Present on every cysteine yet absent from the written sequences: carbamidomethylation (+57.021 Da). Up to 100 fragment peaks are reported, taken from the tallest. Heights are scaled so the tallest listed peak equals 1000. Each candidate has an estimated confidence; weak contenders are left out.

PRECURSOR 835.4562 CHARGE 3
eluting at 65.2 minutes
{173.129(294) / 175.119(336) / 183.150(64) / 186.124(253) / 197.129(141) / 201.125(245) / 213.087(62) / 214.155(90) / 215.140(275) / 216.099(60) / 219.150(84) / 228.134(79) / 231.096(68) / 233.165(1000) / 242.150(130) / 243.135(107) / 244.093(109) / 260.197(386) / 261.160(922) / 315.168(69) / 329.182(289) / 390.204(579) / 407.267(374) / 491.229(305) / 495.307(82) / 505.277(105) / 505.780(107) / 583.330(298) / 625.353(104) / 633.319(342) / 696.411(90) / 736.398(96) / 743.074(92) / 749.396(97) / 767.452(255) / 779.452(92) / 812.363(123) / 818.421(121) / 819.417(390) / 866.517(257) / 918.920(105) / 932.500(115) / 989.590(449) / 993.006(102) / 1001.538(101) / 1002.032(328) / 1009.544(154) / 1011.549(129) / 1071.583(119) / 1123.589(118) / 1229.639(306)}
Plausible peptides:
1. FLEIGKFDLSNNHPLGMAIFLK | fairly high, 90%
Formula: C118H182N28O30S
Precursor mass error: +6.8 ppm
Explained intensity: 41%
Source protein: Fatty acid synthase (Fasn, P19096)
Position in protein: 1759-1780
Taxon: Mus musculus
Stretches of unproven order: F1-L2, G5-H13, P14-L15, G16-A18, L21-K22
Marked peaks: [(233.165, "a2"), (260.197, "y2"), (261.160, "b2"), (315.168, "int(LSN)"), (390.204, "b3"), (407.267, "y3"), (583.330, "int(PLGMAI)"), (779.452, "y7"), (932.500, "b8-H2O"), (989.590, "y9"), (993.006, "b18++"), (1001.538, "y18++")]

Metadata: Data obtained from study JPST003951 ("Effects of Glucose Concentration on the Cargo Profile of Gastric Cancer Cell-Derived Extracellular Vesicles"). Sample: Mus musculus. Sample conditions: strain: GAN-KP gastric cancer cells; material: extracellular vesicles from conditioned medium. Protease used: trypsin. What were the spectra measured on? Q Exactive.